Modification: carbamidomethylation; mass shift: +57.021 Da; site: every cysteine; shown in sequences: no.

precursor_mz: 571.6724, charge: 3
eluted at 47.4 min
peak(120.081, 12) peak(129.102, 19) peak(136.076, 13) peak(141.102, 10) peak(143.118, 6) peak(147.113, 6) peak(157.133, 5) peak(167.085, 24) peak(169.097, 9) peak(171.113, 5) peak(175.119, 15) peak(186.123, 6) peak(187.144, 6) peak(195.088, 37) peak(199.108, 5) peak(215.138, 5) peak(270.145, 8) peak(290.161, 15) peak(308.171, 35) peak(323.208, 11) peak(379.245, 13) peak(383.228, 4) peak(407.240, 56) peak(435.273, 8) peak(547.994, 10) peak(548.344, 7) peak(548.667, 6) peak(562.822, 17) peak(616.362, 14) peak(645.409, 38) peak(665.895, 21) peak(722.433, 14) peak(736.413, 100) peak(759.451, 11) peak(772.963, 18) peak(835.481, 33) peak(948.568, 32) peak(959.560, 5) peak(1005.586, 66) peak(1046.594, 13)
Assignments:
175.119	y1
435.273	y3
645.409	y5
323.208	y5^2+
759.451	y6
959.560	y8
1046.594	y9
616.362	y11^2+
665.895	y12^2+
722.433	y13^2+
772.963	y14^2+
547.994	y15^3+
169.097	b2
270.145	b3
383.228	b4
141.102	a2
120.081	immonium F
Assignment: APTIVGKSSLNPILFR
Confidence in the match: 0.99
Elemental formula: C79H133N21O21 | Calculated monoisotopic mass: 1711.9985 Da | Mass error: -1.8 ppm | Matched intensity: 30% | Bond coverage: 11 of 15 | Protein's organism: Homo sapiens | Precursor neutral mass: 1711.995 Da
Probably co-isolated: HGLVPFAFVR, charge 2, m/z 571.82; its peaks: b2 195.088, b3 308.171, b4 407.240, y6 736.413, y7 835.481, y8 948.568, y9 1005.586

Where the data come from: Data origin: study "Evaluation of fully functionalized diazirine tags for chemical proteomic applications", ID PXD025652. The specimen is from Homo sapiens. Protease for the digest: trypsin. The measurements used Orbitrap Fusion Lumos as the mass spectrometer and HCD for fragmentation.